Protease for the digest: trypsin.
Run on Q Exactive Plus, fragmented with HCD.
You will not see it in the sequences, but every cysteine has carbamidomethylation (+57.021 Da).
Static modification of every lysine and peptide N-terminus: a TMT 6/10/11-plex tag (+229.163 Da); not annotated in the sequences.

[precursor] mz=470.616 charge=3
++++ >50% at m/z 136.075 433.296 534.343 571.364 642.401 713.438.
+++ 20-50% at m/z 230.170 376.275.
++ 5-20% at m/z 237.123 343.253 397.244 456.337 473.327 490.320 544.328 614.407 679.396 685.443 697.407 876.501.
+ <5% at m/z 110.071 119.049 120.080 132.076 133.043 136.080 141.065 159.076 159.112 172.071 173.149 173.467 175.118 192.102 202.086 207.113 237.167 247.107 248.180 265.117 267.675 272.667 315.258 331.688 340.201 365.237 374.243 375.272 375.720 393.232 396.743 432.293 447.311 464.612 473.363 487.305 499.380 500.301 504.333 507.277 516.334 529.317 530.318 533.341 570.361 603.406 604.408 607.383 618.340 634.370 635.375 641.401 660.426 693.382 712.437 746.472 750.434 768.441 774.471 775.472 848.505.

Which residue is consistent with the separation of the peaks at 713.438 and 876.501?
The interval measures 163.063 and matches tyrosine (Y), residue mass 163.063.

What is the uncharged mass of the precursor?
1408.826 Da, which is the difference m/z − 1.00728 multiplied by 3.

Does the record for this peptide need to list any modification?
None to report.

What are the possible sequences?
* LLDAAYTGK - confident, 99%

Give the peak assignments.
136.08: Imm-Y
141.07: internal TG-H2O
159.08: internal TG
230.17: tag ion
237.12: internal YT-CO
247.11: internal YT-H2O
265.12: internal YT
267.68: y3(2+)
315.26: a1
340.20: y4-H2O(2+)
343.25: b1
375.72: y5-H2O(2+)
376.28: y1
433.30: y2
456.34: b2
464.61: precursor-H2O(3+)
516.33: y3-H2O
534.34: y3
571.36: b3
614.41: a4
642.40: b4
679.40: y4-H2O
685.44: a5
697.41: y4
713.44: b5
750.43: y5-H2O
768.44: y5
848.51: a6
876.50: b6

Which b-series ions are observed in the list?
b1, b2, b3, b4, b5 and b6.

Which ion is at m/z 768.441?
You are looking at y5 at m/z 768.441, which corresponds to the last 5 residues (AYTGK), charge 1+.

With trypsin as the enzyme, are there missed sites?
No, none.